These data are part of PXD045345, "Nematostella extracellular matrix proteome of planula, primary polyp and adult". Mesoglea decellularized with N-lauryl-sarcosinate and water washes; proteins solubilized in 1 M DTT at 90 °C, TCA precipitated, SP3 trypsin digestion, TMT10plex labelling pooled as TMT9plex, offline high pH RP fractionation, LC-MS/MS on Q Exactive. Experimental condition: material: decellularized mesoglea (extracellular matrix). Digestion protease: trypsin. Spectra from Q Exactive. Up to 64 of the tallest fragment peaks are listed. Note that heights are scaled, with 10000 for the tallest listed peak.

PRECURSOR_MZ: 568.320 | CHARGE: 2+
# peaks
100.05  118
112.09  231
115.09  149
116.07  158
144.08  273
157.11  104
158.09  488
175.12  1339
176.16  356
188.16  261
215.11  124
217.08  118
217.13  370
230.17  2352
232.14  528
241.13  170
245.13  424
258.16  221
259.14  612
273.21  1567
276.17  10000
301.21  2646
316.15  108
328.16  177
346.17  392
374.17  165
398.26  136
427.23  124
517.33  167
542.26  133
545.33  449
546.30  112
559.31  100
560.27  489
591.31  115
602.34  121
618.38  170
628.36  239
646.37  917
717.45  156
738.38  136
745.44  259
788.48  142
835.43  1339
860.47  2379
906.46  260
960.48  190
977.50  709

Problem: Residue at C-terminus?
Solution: That is arginine (R).

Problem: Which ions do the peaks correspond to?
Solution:
112.09 imm R-NH3
157.11 y1-H2O
158.09 y1-NH3
175.12 y1
217.08 internal-DT
217.13 internal-PF-CO
230.17 whole tag
245.13 internal-PF
258.16 y2-H2O
259.14 y2-NH3
273.21 a1
276.17 y2
301.21 b1
316.15 internal-TVD
328.16 internal-PFT-H2O
346.17 internal-PFT
374.17 y3-NH3
398.26 b2
517.33 a3
545.33 b3
559.31 p-H2O++
560.27 internal-PFTVD
591.31 y5
618.38 a4
628.36 b4-H2O
646.37 b4
717.45 a5
738.38 y6
745.44 b5
835.43 y7
860.47 b6

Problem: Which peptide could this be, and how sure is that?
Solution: (tmt)-APFTVDTR
Chance of being right: 0.99

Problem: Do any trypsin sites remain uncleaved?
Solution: None.

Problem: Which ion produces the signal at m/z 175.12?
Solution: The peak at m/z 175.12 is the ion y1, which here means the last residue (R), charge 1+.